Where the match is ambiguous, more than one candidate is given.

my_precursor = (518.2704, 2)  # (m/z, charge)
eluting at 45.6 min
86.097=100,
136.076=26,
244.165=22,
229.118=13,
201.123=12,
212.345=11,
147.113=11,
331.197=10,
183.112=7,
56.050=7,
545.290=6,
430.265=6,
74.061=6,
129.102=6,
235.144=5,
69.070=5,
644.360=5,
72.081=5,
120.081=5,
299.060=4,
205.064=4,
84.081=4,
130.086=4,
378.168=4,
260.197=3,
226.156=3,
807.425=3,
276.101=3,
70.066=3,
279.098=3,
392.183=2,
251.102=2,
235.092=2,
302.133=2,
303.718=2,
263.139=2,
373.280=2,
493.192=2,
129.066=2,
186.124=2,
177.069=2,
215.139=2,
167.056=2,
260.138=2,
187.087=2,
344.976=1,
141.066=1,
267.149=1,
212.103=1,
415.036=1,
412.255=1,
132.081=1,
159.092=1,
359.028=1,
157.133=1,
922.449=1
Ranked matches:
1) IDYVDVSPK	firm, 99%
PTMs: none
Error: -2.1 ppm
Matched intensity: 76%
Organism: Fructobacillus tropaeoli
Residues whose order the peaks leave open: none
Fragment annotation: 70.066 = imm(P); 72.081 = imm(V); 84.081 = imm(K-NH3); 86.097 = imm(L/I); 129.102 = y1-H2O; 130.086 = y1-NH3; 136.076 = imm(Y); 147.113 = y1; 201.123 = a2; 226.156 = y2-H2O; 229.118 = b2; 235.144 = int YV-CO; 244.165 = y2; 251.102 = int DY-CO; 263.139 = int YV; 279.098 = int DY; 302.133 = int DVS; 331.197 = y3; 378.168 = int DYV; 392.183 = b3; 412.255 = y4-H2O; 430.265 = y4; 493.192 = int DYVD; 545.290 = y5; 644.360 = y6; 807.425 = y7; 922.449 = y8

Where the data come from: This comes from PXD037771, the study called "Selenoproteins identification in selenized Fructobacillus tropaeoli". Sample from Fructobacillus tropaeoli. Sample details: strain: CRL 2034; material: cell-free extract; medium: MRSf; time: 24 h growth; extract: size-exclusion chromatography selenium peak fraction, trypsin digest. The peptides result from digestion with trypsin. The instrument was Q Exactive HF, and the fragmentation method was HCD.